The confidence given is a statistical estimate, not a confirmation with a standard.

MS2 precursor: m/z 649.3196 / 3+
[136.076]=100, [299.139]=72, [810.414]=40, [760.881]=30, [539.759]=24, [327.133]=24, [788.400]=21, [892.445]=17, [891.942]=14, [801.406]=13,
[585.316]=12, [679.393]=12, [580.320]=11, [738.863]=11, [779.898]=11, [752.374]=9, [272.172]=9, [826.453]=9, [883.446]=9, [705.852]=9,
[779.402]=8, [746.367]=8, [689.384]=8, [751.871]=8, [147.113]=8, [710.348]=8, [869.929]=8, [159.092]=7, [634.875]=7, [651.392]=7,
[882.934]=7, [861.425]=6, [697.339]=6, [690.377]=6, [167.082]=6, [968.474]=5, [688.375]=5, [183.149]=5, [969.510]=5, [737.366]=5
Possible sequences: {"YYVTIIDAPGHRDFIK and a calcium ion in place of two protons (+37.947 Da), position not fixed by the fragments": "40%"}
Peak annotations:
| m/z | ion |
|---|---|
| 136.076 | imm. Y |
| 147.113 | y1 |
| 299.139 | a2 |
| 327.133 | b2 |
| 710.348 | y12 2+ |
| 751.871 | y13-H2O 2+ |
| 752.374 | y13-NH3 2+ |
| 760.881 | y13 2+ |
| 801.406 | y14-H2O 2+ |
| 810.414 | y14 2+ |
| 882.934 | y15-H2O 2+ |
| 883.446 | y15-NH3 2+ |
| 891.942 | y15 2+ |
| 892.445 | y15 2+ iso1 |
| 969.510 | y8 |

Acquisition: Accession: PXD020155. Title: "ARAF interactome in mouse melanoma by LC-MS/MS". The sample comes from Mus musculus. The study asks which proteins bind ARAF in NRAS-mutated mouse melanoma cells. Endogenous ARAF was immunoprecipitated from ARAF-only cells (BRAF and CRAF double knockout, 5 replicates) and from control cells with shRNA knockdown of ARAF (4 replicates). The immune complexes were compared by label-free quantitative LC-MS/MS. Sample conditions: strain: NRAS-mutated mouse melanoma cells; material: cultured melanoma cells; medium: HAM F-12 with 10% fetal bovine serum; extract: anti-ARAF immunoprecipitation, on-bead tryptic digest. The digest was prepared with trypsin. Which instrument and fragmentation? Q Exactive HF-X and HCD.